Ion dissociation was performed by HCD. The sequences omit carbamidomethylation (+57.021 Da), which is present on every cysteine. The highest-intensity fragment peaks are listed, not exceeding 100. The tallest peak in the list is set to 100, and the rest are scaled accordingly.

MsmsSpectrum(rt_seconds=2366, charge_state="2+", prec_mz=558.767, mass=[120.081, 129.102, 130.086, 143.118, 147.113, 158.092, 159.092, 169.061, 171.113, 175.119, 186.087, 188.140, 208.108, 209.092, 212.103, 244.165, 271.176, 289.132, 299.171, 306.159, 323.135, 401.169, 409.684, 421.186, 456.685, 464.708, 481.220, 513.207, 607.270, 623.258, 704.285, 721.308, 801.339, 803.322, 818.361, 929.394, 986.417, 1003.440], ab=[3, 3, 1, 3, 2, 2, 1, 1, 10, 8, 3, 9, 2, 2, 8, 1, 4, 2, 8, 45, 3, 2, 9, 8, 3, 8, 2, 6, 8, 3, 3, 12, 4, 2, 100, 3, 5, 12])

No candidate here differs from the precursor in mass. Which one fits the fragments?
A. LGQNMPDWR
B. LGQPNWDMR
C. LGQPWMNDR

The peptide is LGQPNWDMR (B). Matching b and y ions: 6 for A, 10 for B and 7 for C.

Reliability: high, 99%
Fragment assignments: 143.118 = a2, 158.092 = y1-NH3, 159.092 = imm(W), 171.113 = b2, 175.119 = y1, 186.087 = int. GQ, 212.103 = int. PN, 271.176 = a3, 289.132 = y2-NH3, 299.171 = b3, 306.159 = y2, 401.169 = y6-NH3 2+, 409.684 = y6 2+, 421.186 = y3, 464.708 = y7-H2O 2+, 513.207 = int. PNWD, 607.270 = y4, 704.285 = y5-NH3, 721.308 = y5, 801.339 = y6-NH3, 818.361 = y6, 929.394 = y7-NH3, 986.417 = y8-NH3, 1003.440 = y8